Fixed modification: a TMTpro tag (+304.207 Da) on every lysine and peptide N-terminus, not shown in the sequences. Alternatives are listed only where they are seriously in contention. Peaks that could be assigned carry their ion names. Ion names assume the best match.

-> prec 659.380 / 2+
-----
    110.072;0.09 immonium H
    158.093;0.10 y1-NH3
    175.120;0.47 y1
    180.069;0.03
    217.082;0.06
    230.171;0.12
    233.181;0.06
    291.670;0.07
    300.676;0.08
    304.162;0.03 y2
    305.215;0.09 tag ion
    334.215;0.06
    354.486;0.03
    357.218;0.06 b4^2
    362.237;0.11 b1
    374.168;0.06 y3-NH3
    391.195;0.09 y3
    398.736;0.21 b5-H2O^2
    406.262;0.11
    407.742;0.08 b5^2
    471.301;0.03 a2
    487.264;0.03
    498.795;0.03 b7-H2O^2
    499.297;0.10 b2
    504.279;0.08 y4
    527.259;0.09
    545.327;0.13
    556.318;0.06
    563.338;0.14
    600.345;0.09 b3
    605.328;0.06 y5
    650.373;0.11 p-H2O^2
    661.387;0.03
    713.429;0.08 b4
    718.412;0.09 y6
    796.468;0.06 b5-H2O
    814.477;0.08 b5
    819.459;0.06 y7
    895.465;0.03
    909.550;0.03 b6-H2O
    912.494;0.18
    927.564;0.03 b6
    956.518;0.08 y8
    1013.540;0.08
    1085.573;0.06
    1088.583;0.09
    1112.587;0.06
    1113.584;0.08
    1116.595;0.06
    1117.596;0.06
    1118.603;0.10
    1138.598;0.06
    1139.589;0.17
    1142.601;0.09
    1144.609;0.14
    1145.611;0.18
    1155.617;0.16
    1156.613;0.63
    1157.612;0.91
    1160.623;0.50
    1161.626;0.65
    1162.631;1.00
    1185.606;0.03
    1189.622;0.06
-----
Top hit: GHTLTLSER
Confidence: 99%
Modified residues: only the fixed ones; Explained intensity: 27%; Protein's organism: Mus musculus; Stretches of unproven order: none

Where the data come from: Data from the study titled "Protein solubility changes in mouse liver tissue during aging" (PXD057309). The sample was obtained from Mus musculus. The peptides result from digestion with trypsin. Mass spectrometer Orbitrap Exploris 480, fragmentation HCD.